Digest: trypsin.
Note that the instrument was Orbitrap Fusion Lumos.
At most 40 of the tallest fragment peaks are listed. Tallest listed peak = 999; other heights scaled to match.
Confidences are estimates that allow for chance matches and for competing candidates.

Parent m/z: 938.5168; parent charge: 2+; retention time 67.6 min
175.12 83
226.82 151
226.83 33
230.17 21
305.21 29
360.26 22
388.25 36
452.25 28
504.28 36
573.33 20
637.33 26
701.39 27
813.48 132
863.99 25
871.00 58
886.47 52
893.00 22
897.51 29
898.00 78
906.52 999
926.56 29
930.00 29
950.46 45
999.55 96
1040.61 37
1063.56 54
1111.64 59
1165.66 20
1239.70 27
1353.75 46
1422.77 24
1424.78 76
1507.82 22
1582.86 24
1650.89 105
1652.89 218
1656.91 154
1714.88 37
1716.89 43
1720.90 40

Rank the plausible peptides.
[TMTpro]-M[Oxidation]ANQANIPVITLDR (very strong)

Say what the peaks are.
175.12 [y1] | 305.21 [tag ion] | 452.25 [b1] | 504.28 [y4] | 573.33 [b3-CH4SO] | 637.33 [b3] | 701.39 [b4-CH4SO] | 813.48 [y7] | 886.47 [b6-CH4SO] | 906.52 [precursor-CH4SO++] | 926.56 [y8] | 930.00 [precursor-NH3++] | 950.46 [b6] | 999.55 [b7-CH4SO] | 1040.61 [y9] | 1063.56 [b7] | 1111.64 [y10] | 1239.70 [y11] | 1353.75 [y12] | 1424.78 [y13]

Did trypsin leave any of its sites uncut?
Missed sites: 0.

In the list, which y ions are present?
y1, y4, y7, y8, y9, y10, y11, y12 and y13.

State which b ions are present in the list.
b1, b3, b6 and b7.

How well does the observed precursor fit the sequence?
The calculated value is m/z 938.5177, and the resulting error is -1.0 ppm.